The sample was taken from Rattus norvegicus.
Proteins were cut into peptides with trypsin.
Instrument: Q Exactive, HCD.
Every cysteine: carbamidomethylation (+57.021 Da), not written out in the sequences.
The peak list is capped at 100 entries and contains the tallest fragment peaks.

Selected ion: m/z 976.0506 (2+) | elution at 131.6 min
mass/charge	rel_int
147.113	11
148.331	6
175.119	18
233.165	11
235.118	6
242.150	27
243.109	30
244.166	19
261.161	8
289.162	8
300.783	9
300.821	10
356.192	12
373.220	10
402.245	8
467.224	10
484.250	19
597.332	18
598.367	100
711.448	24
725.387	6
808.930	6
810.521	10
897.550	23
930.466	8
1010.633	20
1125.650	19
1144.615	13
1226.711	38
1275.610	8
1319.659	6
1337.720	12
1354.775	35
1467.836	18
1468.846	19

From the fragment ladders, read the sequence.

A precursor at m/z 976.0506 with charge 2+ means a neutral mass of 1950.087 Da.

Series: y; read from: C-terminus; start: water plus a proton (19.018):
y1 175.119: +156.101 = R
y2 289.162: +114.043 = N
y3 402.245: +113.083 = L/I
y5 598.367: +196.122 = a gap that could be P + V
y6 711.448: +113.081 = L/I
y7 810.521: +99.073 = V
y8 897.550: +87.029 = S
y9 1010.633: +113.083 = L/I
y10 1125.650: +115.017 = D
y11 1226.711: +101.061 = T
y12 1354.775: +128.064 = Q
Last y ion to MH+: 596.32 = an unassigned stretch

b ladder (N-terminus first), start = proton (1.007):
b2 242.150: +241.143 = a gap that could be L/I + Q
b3 356.192: +114.042 = N
b4 484.250: +128.058 = Q
b5 597.332: +113.082 = L/I
b6 725.387: +128.055 = Q

These steps get as far as <gap 241.143>NQLQTDLSVL<gap 196.122>LNR, leaving the gaps open. L stands for leucine or isoleucine, which have the same mass.

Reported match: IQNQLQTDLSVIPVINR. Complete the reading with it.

241.143 Da is IQ, whose residues add up to 241.143.
196.122 Da is PV, whose residues add up to 196.121.
The peptide's calculated mass is 1950.090 Da.

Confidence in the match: 99%
What each peak is: 175.119 y(1), 242.150 b(2), 243.109 internal QN, 289.162 y(2), 356.192 b(3), 402.245 y(3), 467.224 b(4)-NH3, 484.250 b(4), 597.332 b(5), 598.367 y(5), 711.448 y(6), 725.387 b(6), 810.521 y(7), 897.550 y(8), 1010.633 y(9), 1125.650 y(10), 1226.711 y(11), 1337.720 y(12)-NH3, 1354.775 y(12), 1467.836 y(13), 1468.846 y(13) iso1